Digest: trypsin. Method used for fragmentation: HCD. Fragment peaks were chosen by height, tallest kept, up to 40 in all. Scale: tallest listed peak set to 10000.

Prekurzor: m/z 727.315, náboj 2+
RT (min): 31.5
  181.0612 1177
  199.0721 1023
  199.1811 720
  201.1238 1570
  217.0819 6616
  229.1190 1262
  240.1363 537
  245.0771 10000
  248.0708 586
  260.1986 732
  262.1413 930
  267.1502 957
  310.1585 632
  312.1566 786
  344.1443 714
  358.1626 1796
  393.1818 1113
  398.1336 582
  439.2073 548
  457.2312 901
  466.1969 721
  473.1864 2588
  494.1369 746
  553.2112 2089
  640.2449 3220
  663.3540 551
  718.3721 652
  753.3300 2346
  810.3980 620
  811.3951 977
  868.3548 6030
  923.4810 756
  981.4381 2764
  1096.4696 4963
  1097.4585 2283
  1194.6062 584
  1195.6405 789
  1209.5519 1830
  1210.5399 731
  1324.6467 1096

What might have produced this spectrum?
DELDIDLSC[+57.0215]MDK - 0.99

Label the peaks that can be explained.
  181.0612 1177 none
  199.0721 1023 none
  199.1811 720 none
  201.1238 1570 int LS
  217.0819 6616 a2
  229.1190 1262 int LD
  240.1363 537 none
  245.0771 10000 b2
  248.0708 586 int SC[+57.0215]
  260.1986 732 none
  262.1413 930 y2
  267.1502 957 none
  310.1585 632 none
  312.1566 786 none
  344.1443 714 int DID
  358.1626 1796 b3
  393.1818 1113 y3
  398.1336 582 none
  439.2073 548 none
  457.2312 901 int LDID
  466.1969 721 none
  473.1864 2588 b4
  494.1369 746 int SC[+57.0215]MD
  553.2112 2089 y4
  640.2449 3220 y5
  663.3540 551 none
  718.3721 652 none
  753.3300 2346 y6
  810.3980 620 none
  811.3951 977 none
  868.3548 6030 y7
  923.4810 756 none
  981.4381 2764 y8
  1096.4696 4963 y9
  1097.4585 2283 none
  1194.6062 584 none
  1195.6405 789 none
  1209.5519 1830 y10
  1210.5399 731 none
  1324.6467 1096 none

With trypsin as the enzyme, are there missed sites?
It has none.

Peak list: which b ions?
b2, b3 and b4.